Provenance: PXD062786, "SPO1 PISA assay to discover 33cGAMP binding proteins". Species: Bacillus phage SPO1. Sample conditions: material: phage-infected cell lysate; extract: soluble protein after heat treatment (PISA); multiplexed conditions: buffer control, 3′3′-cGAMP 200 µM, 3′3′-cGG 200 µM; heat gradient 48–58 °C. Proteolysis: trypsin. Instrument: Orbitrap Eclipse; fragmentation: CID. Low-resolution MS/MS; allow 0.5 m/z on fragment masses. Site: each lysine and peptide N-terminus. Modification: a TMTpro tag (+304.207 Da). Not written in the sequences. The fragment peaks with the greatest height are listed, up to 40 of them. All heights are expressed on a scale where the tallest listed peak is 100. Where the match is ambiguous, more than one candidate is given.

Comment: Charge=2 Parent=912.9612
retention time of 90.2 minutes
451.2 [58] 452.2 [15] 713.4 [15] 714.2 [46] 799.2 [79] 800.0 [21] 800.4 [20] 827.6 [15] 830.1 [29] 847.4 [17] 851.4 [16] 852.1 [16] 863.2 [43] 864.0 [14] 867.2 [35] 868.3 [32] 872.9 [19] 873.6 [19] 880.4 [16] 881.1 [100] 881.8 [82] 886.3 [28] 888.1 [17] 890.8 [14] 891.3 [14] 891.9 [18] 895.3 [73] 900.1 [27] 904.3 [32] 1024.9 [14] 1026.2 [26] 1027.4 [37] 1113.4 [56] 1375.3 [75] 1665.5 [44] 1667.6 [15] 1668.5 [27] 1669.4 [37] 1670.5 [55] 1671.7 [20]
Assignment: YESDTPDFDK [90%]
Mods: only the fixed ones
Monoisotopic mass: 1823.9075 Da
Precursor error: +0.2 ppm
Stretches of unproven order: Y1-D4, P6-D7, F8-D9
Labelled peaks: 451.2 y1 | 452.2 y1 isotope | 713.4 y3 | 799.2 b4 | 900.1 b5 | 904.3 parent-H2O 2+ | 1026.2 y6